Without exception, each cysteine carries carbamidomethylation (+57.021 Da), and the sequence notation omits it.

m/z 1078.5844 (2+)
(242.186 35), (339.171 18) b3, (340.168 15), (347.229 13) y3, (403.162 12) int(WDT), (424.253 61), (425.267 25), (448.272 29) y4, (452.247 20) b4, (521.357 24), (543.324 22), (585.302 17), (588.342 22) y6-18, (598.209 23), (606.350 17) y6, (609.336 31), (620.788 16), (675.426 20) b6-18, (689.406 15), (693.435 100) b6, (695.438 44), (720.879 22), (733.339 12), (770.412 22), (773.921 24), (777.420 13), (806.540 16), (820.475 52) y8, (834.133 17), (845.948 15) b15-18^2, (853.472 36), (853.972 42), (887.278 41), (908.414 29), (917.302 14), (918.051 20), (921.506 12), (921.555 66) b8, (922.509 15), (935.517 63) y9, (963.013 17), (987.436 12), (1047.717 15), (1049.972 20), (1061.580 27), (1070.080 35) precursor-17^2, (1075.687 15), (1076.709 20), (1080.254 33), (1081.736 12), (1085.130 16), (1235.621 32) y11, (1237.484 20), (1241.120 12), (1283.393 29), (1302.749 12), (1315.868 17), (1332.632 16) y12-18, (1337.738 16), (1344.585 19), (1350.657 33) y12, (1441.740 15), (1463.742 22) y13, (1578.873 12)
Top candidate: (-17.03)-QLNLKLLDNWDTLASTLSK
Estimated confidence: 0.99
Elemental formula: C97H158N24O31; Precursor error: +0.8 ppm; Bond coverage: 10 of 18; Neutral mass: 2155.154 Da; Residues the ladder does not order: Q1-N3, K5-L6, N9-W10, T12-L13, A14-S15, L17-K19

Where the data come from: The sample is from Ovis aries. Digestion was done with trypsin. The mass spectrometer used for acquisition was timsTOF Pro.